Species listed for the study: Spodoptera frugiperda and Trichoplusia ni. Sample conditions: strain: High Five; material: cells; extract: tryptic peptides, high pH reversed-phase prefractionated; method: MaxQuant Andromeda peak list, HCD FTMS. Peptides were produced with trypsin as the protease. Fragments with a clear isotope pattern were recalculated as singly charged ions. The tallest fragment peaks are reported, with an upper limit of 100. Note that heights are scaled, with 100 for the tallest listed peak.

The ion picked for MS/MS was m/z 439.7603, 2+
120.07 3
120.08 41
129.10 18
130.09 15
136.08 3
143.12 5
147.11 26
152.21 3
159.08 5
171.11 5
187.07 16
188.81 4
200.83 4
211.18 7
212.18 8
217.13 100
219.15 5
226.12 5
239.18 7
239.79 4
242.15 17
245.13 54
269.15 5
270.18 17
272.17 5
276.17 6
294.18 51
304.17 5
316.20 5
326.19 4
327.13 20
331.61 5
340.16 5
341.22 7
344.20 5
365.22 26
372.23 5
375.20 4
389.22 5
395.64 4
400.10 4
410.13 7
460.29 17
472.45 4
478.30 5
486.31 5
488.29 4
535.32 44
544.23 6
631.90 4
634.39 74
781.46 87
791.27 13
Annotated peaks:
ion	m/z
y1	147.11
y2	294.18
y3	365.22
y4	478.30
y5	535.32
y6	634.39
y7	781.46
b2	245.13
b3	344.20
y1-H2O	129.10
y1-NH3	130.09
y2-H2O	276.17
y4-H2O	460.29
b3-H2O	326.19
a2	217.13
a3	316.20
int GLA	242.15
int VGL	270.18
int FVG	304.17
int VGLA	341.22
int GLAF	389.22
imm F	120.08
Potential peptides: {"PFVGLAFK": "almost certain"}
Formula: C45H67N9O9
Precursor error: -0.1 ppm
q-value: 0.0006
Residues whose order the peaks leave open: none